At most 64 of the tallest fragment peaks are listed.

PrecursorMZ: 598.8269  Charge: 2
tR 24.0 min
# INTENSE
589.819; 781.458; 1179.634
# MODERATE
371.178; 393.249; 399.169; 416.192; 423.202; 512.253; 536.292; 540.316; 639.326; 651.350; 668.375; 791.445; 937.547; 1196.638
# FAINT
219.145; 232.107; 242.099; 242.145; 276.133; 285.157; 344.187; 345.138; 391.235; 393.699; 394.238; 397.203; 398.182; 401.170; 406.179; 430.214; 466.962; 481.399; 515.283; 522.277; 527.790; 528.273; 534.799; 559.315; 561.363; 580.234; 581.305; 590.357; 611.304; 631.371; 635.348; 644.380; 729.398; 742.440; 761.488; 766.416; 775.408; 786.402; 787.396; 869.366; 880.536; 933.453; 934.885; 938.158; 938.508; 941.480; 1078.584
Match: QMGVLQFFVK
ID confidence: 99%
Modified residues: none
Formula: C57H89N13O13S
Monoisotopic mass: 1195.6424 Da
Precursor error: -2.6 ppm
Matched intensity: 55%
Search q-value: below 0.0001
Protein: Nucleoporin NUP133 (NUP133, P36161)
Protein positions: 471-480
Protein's organism: Saccharomyces cerevisiae
Neutral mass: 1195.639 Da
Order not fixed by the main ion series: F8-K10
Assignments:
* 242.099 = b(2)-H2O
* 276.133 = internal QF
* 391.235 = y(6)(2+)
* 393.249 = y(3)
* 398.182 = b(4)-H2O
* 399.169 = b(4)-NH3
* 416.192 = b(4)
* 423.202 = internal QFF
* 512.253 = b(5)-NH3
* 534.799 = y(9)(2+)
* 540.316 = y(4)
* 589.819 = precursor-H2O(2+)
* 639.326 = b(6)-H2O
* 651.350 = y(5)-NH3
* 668.375 = y(5)
* 781.458 = y(6)
* 786.402 = b(7)-H2O
* 880.536 = y(7)
* 933.453 = b(8)-H2O
* 937.547 = y(8)

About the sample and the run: Biological source: Saccharomyces cerevisiae. Conditions of this sample: strain: BY4741; material: isolated vacuoles; genotype: vps35 deletion; time: stationary phase. The digesting enzyme was trypsin. Acquisition instrument: timsTOF Pro.